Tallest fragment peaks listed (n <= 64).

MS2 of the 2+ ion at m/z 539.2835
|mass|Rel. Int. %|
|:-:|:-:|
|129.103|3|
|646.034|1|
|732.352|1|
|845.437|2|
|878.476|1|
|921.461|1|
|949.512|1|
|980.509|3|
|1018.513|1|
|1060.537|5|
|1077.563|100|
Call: RAYGFRGPGP
Confidence: 60%
Not ruled out: anything else (confidence 40%)
Marked peaks: 921.461: y9+; 1077.563: precursor+

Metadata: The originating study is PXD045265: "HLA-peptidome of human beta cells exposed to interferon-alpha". Derived from Homo sapiens. Immunopeptidomics of the human ECN90 beta-cell line, resting or exposed to interferon-alpha, to see how the cytokine changes the HLA class I peptide repertoire. Only interferon-alpha-treated runs are present in this subset, with biological replicates split into odd and even HPLC fractions. The sample: strain: ECN90 beta-cell line; material: pancreatic beta cells; treatment: interferon-alpha; fraction: odd HPLC fractions pool. Measurement was carried out with no protease digestion. The instrument used was Q Exactive HF.